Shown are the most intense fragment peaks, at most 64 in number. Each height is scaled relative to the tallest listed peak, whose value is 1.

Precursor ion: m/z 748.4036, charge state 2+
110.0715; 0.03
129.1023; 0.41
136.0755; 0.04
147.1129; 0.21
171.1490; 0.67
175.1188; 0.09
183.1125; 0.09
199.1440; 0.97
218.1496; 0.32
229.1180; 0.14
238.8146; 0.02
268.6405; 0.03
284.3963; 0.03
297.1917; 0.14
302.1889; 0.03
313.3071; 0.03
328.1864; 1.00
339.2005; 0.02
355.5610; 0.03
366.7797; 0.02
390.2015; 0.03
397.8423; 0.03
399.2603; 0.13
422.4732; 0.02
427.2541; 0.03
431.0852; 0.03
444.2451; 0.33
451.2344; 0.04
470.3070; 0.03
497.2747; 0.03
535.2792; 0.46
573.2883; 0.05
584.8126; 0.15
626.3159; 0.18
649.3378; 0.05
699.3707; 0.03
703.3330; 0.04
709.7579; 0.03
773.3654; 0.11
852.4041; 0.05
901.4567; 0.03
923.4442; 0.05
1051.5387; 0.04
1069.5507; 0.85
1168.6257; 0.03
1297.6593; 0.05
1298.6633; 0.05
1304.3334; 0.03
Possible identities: {"VVEVPAKAEEPEAK": "99%"}
Molecular formula: C66H110N16O23; Explained intensity: 89%; Bonds covered: 9 of 13; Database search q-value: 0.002; Observed mass: 1494.793 Da; Order taken from the database: P5-A6, A8-E9, P11-E12
Fragment assignments:
147.1129	y1
218.1496	y2
444.2451	y4
573.2883	y5
773.3654	y7
901.4567	y8
451.2344	y8(2+)
1069.5507	y10
535.2792	y10(2+)
1168.6257	y11
584.8126	y11(2+)
1297.6593	y12
649.3378	y12(2+)
199.1440	b2
328.1864	b3
427.2541	b4
129.1023	y1-18
1051.5387	y10-18
171.1490	a2
399.2603	a4
229.1180	internal VE
297.1917	internal PAK
497.2747	internal PAKAE
626.3159	internal PAKAEE
1298.6633	y12 M+1

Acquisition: Enzyme used for proteolysis: trypsin. Measurements were performed with Q Exactive HF as the instrument.